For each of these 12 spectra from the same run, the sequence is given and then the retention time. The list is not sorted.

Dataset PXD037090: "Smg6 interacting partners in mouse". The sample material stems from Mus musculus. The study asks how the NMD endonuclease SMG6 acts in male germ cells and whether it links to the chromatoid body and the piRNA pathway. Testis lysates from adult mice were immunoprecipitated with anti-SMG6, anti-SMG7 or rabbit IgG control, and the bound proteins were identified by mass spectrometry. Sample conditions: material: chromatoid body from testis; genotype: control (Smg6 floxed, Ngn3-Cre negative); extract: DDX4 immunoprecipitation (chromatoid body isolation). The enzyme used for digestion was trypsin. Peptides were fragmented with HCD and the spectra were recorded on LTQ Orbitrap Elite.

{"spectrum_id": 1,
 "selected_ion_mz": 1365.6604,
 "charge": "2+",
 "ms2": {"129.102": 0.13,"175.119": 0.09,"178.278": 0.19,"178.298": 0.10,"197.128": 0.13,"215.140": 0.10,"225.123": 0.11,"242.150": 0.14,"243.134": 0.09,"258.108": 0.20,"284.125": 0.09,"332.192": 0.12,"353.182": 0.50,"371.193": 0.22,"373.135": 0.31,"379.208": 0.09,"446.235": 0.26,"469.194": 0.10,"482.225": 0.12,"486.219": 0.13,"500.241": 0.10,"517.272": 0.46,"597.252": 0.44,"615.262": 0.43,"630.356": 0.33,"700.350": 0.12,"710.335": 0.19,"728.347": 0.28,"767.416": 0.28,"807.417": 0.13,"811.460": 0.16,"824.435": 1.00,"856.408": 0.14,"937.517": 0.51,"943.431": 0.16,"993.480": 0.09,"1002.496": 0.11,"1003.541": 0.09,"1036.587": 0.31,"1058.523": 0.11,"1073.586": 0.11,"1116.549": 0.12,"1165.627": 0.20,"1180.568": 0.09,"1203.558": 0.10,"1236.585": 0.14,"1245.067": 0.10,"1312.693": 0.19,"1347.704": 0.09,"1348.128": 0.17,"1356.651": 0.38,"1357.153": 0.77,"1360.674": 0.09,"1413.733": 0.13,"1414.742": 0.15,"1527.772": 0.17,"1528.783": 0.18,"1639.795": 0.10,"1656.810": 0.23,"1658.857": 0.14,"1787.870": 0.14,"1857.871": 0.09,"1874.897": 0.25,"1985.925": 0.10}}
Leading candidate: ELQEDIQSMENTFEVIGHLANNAK
Match probability: 0.99
Peaks accounted for: 332.192: y3; 446.235: y4; 517.272: y5; 630.356: y6; 767.416: y7; 824.435: y8; 937.517: y9; 1036.587: y10; 1165.627: y11; 1312.693: y12; 1413.733: y13; 1527.772: y14; 1656.810: y15; 1787.870: y16; 1874.897: y17; 1058.523: y19^2; 1180.568: y21^2; 243.134: b2; 371.193: b3; 500.241: b4; 615.262: b5; 728.347: b6; 856.408: b7; 943.431: b8; 129.102: y1-H2O; 807.417: y8-NH3; 1639.795: y15-NH3; 1857.871: y17-NH3; 1985.925: y18-NH3; 993.480: y18-NH3^2; 225.123: b2-H2O; 353.182: b3-H2O; 482.225: b4-H2O; 597.252: b5-H2O; 710.335: b6-H2O; 215.140: a2; 700.350: a6; 1356.651: p-H2O^2; 1357.153: p-NH3^2; 242.150: int LQ; 258.108: int QE; 373.135: int QED; 379.208: int GHLA; 486.219: int LQED; 1414.742: y13 M+1; 1528.783: y14 M+1
Retention time: 35.7 min

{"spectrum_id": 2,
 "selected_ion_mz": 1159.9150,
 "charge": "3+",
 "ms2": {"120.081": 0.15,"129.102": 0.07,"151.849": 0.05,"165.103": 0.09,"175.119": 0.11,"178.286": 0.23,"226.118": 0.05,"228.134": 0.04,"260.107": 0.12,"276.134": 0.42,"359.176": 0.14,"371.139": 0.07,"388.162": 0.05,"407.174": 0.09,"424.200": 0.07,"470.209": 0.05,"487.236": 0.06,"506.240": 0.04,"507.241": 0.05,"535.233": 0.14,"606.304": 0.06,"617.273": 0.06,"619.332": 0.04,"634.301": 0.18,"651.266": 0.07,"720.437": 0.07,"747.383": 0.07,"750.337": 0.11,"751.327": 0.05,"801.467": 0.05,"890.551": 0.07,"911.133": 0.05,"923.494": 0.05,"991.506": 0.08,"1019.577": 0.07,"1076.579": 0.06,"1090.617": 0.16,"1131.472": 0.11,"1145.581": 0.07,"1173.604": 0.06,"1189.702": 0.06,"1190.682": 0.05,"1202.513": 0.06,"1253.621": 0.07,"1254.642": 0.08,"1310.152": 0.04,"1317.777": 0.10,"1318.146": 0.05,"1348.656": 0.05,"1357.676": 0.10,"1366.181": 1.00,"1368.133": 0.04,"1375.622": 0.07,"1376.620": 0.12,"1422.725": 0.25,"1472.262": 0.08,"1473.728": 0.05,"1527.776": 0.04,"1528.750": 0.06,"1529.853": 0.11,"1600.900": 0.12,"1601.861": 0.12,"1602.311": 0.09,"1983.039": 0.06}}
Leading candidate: FQMQVLPQC[Carbamidomethyl]GHAVHEDAPDKVAEAVATFLIR
Match probability: 0.99
Peaks accounted for: 175.119: y1; 720.437: y6; 890.551: y8; 1019.577: y9; 1090.617: y10; 1189.702: y11; 1317.777: y12; 1529.853: y14; 1600.900: y15; 991.506: y18^2; 1076.579: y20^2; 1173.604: y22^2; 1253.621: y23^2; 1366.181: y25^2; 1422.725: y26^2; 1472.262: y27^2; 276.134: b2; 407.174: b3; 535.233: b4; 634.301: b5; 747.383: b6; 1357.676: y25-NH3^2; 1527.776: y28-NH3^2; 617.273: b5-NH3; 606.304: a5; 226.118: int PQ; 228.134: int QV; 260.107: int QM; 359.176: int MQV; 388.162: int QMQ; 651.266: int PQC[Carbamidomethyl]GHA; 120.081: imm. F
Retention time: 32.0 min

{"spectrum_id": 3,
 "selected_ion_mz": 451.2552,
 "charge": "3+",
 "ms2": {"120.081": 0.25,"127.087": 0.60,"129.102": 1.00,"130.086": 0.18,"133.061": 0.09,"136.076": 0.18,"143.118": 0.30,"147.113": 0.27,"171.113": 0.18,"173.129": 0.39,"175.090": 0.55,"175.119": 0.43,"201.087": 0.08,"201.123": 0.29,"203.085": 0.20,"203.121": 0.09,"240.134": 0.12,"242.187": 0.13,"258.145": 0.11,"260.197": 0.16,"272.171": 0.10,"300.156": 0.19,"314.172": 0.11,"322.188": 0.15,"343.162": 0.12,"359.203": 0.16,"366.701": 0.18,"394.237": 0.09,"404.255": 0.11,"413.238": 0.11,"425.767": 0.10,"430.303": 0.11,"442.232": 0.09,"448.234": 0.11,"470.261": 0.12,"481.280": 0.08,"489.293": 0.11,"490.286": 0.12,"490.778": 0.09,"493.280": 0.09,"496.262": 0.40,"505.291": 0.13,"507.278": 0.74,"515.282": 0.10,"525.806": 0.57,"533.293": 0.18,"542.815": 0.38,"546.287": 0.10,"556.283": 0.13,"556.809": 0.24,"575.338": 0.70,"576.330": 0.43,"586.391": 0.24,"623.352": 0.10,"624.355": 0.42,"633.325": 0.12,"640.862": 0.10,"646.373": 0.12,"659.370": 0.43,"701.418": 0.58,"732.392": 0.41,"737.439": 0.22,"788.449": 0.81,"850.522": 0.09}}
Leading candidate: AMVAEIIKHSPR
Match probability: 0.99
Peaks accounted for: 175.119: y1; 272.171: y2; 359.203: y3; 496.262: y4; 624.355: y5; 737.439: y6; 850.522: y7; 425.767: y7^2; 490.286: y8^2; 525.806: y9^2; 575.338: y10^2; 640.862: y11^2; 203.085: b2; 481.280: y8-H2O^2; 175.090: a2; 300.156: int VAE; 314.172: int AEI; 413.238: int VAEI
Retention time: 13.8 min

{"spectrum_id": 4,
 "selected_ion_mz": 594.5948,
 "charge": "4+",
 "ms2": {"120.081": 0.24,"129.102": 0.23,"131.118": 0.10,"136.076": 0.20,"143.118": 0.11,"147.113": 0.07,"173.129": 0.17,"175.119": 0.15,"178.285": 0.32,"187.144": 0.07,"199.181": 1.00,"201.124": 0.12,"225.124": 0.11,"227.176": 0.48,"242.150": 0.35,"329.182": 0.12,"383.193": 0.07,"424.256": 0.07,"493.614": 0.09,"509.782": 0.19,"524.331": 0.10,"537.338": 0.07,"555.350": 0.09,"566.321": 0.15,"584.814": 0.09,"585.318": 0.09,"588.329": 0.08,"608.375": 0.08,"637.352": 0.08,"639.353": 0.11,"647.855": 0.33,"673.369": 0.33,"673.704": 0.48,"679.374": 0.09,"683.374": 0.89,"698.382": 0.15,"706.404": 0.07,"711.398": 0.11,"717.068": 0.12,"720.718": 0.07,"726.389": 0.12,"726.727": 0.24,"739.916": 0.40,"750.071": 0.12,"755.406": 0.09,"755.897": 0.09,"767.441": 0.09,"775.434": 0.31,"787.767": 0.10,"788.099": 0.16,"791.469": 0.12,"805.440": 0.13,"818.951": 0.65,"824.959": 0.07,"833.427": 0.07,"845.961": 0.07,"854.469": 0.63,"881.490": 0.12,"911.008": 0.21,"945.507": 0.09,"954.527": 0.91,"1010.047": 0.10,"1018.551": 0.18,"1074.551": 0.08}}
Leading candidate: LIIQSLASAIAYLHNKDIVHR
Match probability: 0.99
Peaks accounted for: 175.119: y1; 524.331: y4; 639.353: y5; 881.490: y7; 1018.551: y8; 509.782: y8^2; 566.321: y9^2; 647.855: y10^2; 683.374: y11^2; 739.916: y12^2; 493.614: y12^3; 775.434: y13^2; 818.951: y14^2; 854.469: y15^2; 911.008: y16^2; 954.527: y17^2; 679.374: y18^3; 717.068: y19^3; 227.176: b2; 555.350: b5; 845.961: y15-NH3^2; 1010.047: y18-NH3^2; 537.338: b5-H2O; 199.181: a2; 173.129: int SL-CO; 201.124: int SL; 242.150: int IQ; 329.182: int IQS; 136.076: imm. Y
Retention time: 29.2 min

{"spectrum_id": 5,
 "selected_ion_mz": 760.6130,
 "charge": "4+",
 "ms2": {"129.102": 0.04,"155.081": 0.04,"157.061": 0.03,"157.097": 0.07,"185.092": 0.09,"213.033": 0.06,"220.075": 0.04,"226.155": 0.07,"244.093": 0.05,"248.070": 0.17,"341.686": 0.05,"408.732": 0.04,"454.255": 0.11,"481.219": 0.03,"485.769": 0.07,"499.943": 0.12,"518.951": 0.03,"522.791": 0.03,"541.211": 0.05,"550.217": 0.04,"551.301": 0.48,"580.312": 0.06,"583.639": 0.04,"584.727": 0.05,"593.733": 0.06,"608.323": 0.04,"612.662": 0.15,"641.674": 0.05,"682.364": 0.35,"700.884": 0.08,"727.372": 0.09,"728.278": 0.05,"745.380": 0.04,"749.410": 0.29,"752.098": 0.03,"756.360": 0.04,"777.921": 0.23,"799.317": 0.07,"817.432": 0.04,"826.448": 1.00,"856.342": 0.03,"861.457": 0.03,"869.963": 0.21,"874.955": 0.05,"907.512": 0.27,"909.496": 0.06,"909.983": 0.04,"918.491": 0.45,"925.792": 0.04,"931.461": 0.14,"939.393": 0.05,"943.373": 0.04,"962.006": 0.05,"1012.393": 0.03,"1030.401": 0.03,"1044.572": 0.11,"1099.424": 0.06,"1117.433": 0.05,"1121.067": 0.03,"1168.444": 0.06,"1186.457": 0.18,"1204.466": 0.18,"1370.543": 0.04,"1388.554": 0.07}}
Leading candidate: SC[Carbamidomethyl]SQAGHAGSSSSPSPGPPMKHPKPSVHSR
Match probability: 0.99
Peaks accounted for: 682.364: y6; 341.686: y6^2; 907.512: y8; 454.255: y8^2; 1044.572: y9; 522.791: y9^2; 700.884: y12^2; 749.410: y13^2; 499.943: y13^3; 777.921: y14^2; 518.951: y14^3; 826.448: y15^2; 551.301: y15^3; 869.963: y16^2; 580.312: y16^3; 918.491: y17^2; 612.662: y17^3; 962.006: y18^2; 641.674: y18^3; 1121.067: y22^2; 931.461: y28^3; 248.070: b2; 728.278: b7; 799.317: b8; 856.342: b9; 943.373: b10; 1030.401: b11; 1117.433: b12; 1204.466: b13; 1388.554: b15; 861.457: y16-NH3^2; 909.983: y17-NH3^2; 1012.393: b11-H2O; 1099.424: b12-H2O; 550.217: b12-H2O^2; 1186.457: b13-H2O; 593.733: b13-H2O^2; 1370.543: b15-H2O; 220.075: a2; 756.360: p-NH3^4; 155.081: int PG; 157.097: int SP-CO; 185.092: int SP; 226.155: int PK; 608.323: int PGPPMK
Retention time: 7.9 min

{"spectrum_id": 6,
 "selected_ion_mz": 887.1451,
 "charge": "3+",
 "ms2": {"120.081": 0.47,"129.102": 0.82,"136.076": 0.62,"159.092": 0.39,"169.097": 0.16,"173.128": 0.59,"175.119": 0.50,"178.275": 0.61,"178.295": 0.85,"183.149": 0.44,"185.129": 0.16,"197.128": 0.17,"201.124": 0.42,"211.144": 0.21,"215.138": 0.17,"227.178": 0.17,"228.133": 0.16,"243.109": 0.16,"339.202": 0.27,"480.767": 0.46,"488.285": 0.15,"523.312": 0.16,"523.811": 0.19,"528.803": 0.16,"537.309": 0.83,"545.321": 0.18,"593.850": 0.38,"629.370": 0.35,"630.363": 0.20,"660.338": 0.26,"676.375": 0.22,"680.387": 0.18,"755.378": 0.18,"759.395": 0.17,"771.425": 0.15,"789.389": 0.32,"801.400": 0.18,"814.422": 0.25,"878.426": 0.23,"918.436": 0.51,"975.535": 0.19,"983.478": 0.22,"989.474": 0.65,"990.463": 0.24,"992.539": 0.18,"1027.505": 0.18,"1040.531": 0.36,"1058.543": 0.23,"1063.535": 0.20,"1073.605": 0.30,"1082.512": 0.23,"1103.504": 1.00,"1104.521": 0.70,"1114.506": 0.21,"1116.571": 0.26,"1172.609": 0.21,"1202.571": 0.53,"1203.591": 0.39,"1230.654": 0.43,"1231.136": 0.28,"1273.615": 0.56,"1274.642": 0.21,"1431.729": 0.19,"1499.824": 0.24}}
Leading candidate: VTPIQTVHVGQLLAVNAEEDAWLR
Match probability: 0.99
Peaks accounted for: 175.119: y1; 545.321: y4; 660.338: y5; 789.389: y6; 918.436: y7; 989.474: y8; 1103.504: y9; 1202.571: y10; 1273.615: y11; 814.422: y14^2; 201.124: b2; 488.285: b9^2; 1116.571: y20-NH3^2; 1172.609: y21-H2O^2; 173.128: a2; 339.202: int PIQ; 676.375: int PIQTVH; 159.092: imm. W
Retention time: 31.7 min

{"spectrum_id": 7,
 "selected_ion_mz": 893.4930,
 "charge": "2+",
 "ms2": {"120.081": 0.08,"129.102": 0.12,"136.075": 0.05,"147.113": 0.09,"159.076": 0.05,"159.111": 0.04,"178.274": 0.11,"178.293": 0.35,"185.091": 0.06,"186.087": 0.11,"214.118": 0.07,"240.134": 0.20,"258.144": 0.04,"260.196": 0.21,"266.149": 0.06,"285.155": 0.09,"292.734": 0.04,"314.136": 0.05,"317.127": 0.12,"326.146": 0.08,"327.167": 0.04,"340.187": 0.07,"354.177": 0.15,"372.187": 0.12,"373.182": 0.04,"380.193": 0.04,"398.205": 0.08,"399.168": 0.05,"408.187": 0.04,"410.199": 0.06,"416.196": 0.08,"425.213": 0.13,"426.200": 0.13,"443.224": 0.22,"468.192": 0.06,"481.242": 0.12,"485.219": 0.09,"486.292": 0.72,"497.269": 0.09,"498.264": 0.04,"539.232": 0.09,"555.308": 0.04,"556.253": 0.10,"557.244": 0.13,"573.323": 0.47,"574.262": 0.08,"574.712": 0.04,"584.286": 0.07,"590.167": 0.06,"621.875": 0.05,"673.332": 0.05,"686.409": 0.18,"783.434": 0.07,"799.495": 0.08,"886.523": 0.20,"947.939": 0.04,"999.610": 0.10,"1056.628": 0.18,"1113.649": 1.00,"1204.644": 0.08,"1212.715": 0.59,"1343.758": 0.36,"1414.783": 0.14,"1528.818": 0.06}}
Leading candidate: ASVNAMVGGLSLLSPELK
Match probability: 0.99
Peaks accounted for: 147.113: y1; 260.196: y2; 486.292: y4; 573.323: y5; 686.409: y6; 799.495: y7; 886.523: y8; 999.610: y9; 1056.628: y10; 1113.649: y11; 1212.715: y12; 1343.758: y13; 1414.783: y14; 159.076: b2; 258.144: b3; 372.187: b4; 443.224: b5; 574.262: b6; 673.332: b7; 129.102: y1-H2O; 555.308: y5-H2O; 240.134: b3-H2O; 354.177: b4-H2O; 425.213: b5-H2O; 426.200: b5-NH3; 556.253: b6-H2O; 185.091: int SP; 186.087: int NA; 214.118: int VN; 285.155: int VNA; 314.136: int SPE; 317.127: int NAM; 340.187: int PEL; 416.196: int VNAM
Retention time: 29.9 min

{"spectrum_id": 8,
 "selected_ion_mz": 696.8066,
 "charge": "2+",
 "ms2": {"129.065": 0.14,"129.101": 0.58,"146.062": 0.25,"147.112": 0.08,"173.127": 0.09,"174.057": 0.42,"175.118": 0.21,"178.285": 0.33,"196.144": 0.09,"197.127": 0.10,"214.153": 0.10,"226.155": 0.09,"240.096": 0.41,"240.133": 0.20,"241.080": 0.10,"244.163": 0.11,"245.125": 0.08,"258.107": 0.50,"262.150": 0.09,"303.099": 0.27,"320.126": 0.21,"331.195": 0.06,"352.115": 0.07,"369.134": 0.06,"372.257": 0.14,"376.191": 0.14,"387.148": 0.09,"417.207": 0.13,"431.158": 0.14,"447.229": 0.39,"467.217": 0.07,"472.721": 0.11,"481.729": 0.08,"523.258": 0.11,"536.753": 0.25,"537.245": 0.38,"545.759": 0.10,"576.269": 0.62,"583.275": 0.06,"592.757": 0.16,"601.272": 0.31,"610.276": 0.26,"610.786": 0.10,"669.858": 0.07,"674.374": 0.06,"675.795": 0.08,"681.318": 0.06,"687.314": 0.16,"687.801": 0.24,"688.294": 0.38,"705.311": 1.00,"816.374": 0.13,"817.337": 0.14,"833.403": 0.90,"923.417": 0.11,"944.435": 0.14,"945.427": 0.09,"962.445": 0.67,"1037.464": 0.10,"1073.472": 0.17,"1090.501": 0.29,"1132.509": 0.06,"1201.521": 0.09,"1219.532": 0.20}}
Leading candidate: [Acetyl]-MEQEKEEANSR
Match probability: 0.99
Peaks accounted for: 175.118: y1; 262.150: y2; 376.191: y3; 447.229: y4; 576.269: y5; 705.311: y6; 833.403: y7; 417.207: y7^2; 962.445: y8; 481.729: y8^2; 1090.501: y9; 545.759: y9^2; 610.276: y10^2; 174.057: b1; 303.099: b2; 431.158: b3; 688.294: b5; 817.337: b6; 245.125: y2-NH3; 816.374: y7-NH3; 944.435: y8-H2O; 945.427: y8-NH3; 472.721: y8-H2O^2; 1073.472: y9-NH3; 536.753: y9-H2O^2; 537.245: y9-NH3^2; 601.272: y10-H2O^2; 146.062: a1; 687.801: p-H2O^2; 240.096: int EQ-H2O; 258.107: int EQ; 387.148: int EQE
Retention time: 9.2 min

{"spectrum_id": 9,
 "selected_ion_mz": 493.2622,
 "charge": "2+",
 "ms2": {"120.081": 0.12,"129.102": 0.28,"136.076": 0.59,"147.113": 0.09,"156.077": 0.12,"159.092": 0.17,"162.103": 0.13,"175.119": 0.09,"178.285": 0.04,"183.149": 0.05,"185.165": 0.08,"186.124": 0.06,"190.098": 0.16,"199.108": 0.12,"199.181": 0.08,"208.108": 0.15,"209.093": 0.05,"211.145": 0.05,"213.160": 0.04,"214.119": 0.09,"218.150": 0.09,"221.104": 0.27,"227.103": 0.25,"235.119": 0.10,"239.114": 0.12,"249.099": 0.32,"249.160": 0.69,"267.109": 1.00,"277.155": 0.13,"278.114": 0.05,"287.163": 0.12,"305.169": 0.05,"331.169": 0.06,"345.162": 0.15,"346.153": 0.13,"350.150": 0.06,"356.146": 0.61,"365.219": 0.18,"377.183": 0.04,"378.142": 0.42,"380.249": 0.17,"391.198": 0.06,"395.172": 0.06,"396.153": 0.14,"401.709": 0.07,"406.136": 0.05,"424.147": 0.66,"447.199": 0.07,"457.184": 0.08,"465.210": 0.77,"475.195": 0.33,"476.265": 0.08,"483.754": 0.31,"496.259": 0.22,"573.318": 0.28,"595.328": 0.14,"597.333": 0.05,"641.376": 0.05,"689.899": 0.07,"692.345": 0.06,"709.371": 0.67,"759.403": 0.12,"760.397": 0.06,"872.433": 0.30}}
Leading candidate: LYNVMFAK
Match probability: 0.99
Peaks accounted for: 147.113: y1; 218.150: y2; 365.219: y3; 496.259: y4; 595.328: y5; 709.371: y6; 872.433: y7; 277.155: b2; 391.198: b3; 129.102: y1-H2O; 692.345: y6-NH3; 249.160: a2; 345.162: int NVM; 377.183: int YNV; 120.081: imm. F; 136.076: imm. Y
Retention time: 19.1 min

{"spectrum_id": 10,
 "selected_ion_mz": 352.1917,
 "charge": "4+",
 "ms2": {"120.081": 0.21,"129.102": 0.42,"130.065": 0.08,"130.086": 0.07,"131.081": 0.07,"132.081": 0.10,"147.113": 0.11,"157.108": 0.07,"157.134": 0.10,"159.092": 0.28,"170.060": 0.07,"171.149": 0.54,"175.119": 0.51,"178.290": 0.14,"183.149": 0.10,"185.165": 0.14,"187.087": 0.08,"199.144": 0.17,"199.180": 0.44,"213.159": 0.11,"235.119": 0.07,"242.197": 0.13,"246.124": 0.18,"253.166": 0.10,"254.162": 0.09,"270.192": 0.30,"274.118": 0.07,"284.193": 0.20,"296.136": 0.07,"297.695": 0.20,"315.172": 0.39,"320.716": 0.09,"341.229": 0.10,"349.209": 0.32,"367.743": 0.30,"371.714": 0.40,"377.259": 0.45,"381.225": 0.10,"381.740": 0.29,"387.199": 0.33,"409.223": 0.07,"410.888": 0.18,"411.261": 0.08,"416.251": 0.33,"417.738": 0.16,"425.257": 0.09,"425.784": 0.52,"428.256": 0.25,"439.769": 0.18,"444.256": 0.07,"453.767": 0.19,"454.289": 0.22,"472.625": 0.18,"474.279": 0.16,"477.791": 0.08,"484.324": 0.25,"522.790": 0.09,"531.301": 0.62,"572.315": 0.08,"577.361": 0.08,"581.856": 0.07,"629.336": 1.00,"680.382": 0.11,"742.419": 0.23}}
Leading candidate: ASWNLHPRPTAR
Match probability: 0.99
Peaks accounted for: 175.119: y1; 444.256: y4; 349.209: y6^2; 417.738: y7^2; 474.279: y8^2; 531.301: y9^2; 157.108: y1-H2O; 680.382: y6-NH3; 409.223: y7-NH3^2; 522.790: y9-NH3^2; 131.081: a2; 159.092: imm. W
Retention time: 10.4 min

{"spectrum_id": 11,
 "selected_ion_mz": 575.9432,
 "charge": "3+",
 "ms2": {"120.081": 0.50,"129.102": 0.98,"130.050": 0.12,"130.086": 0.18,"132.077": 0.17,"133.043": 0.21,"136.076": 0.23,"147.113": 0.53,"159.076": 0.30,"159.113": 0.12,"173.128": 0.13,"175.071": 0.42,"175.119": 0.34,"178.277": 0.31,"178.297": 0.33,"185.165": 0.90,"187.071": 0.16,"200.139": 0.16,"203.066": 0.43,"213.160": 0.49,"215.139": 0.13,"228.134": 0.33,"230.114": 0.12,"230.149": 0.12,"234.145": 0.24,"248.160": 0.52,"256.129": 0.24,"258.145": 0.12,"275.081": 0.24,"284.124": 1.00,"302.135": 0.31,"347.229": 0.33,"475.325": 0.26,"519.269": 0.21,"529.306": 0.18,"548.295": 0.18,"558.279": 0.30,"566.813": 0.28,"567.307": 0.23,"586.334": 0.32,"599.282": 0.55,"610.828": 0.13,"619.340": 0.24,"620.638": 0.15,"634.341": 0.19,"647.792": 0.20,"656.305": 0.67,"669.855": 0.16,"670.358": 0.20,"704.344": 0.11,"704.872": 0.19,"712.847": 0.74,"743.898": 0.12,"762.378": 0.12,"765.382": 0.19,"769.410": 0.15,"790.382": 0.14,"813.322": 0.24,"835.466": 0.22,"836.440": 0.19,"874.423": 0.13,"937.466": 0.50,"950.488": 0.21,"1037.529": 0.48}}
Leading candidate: DSVLNC[Carbamidomethyl]SDC[Carbamidomethyl]SIKVTK
Match probability: 0.99
Peaks accounted for: 147.113: y1; 248.160: y2; 347.229: y3; 475.325: y4; 835.466: y7; 950.488: y8; 1037.529: y9; 519.269: y9^2; 599.282: y10^2; 656.305: y11^2; 712.847: y12^2; 762.378: y13^2; 203.066: b2; 302.135: b3; 129.102: y1-H2O; 130.086: y1-NH3; 230.149: y2-H2O; 647.792: y11-NH3^2; 284.124: b3-H2O; 175.071: a2; 185.165: int VL-CO; 200.139: int LN-CO; 213.160: int VL; 228.134: int LN; 275.081: int NC[Carbamidomethyl]; 133.043: imm. C(cam)
Retention time: 14.2 min

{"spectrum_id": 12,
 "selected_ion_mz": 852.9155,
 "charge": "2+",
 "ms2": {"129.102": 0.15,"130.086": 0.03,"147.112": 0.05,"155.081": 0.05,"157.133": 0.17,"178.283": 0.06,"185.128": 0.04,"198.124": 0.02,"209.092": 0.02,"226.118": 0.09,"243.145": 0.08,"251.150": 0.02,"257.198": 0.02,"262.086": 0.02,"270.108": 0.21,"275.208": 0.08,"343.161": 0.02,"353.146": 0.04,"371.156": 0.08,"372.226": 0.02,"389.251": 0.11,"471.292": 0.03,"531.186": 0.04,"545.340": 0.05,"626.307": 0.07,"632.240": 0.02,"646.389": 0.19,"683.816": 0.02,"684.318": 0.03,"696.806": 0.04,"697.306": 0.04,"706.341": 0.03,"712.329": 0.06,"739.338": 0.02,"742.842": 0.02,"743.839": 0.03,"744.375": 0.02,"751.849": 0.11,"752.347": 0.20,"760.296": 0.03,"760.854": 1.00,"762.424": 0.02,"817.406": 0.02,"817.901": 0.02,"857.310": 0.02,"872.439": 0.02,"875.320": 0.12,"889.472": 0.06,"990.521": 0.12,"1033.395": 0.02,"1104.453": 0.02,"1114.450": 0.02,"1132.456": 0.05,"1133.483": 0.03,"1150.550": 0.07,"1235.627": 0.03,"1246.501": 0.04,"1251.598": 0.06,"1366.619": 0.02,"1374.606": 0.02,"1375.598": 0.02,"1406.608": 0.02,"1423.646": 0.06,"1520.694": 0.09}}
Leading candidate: ALPGDTC[Carbamidomethyl]TQDTGVNKK
Match probability: 0.99
Peaks accounted for: 147.112: y1; 275.208: y2; 389.251: y3; 545.340: y5; 646.389: y6; 889.472: y8; 990.521: y9; 1150.550: y10; 1251.598: y11; 626.307: y11^2; 1366.619: y12; 683.816: y12^2; 1423.646: y13; 712.329: y13^2; 1520.694: y14; 760.854: y14^2; 185.128: b2; 129.102: y1-H2O; 130.086: y1-NH3; 257.198: y2-H2O; 372.226: y3-NH3; 471.292: y4-NH3; 872.439: y8-NH3; 751.849: y14-H2O^2; 752.347: y14-NH3^2; 157.133: a2; 155.081: int PG; 243.145: int NK; 262.086: int TC[Carbamidomethyl]; 270.108: int PGD; 371.156: int PGDT; 531.186: int PGDTC[Carbamidomethyl]; 684.318: y12^2 M+1
Retention time: 9.2 min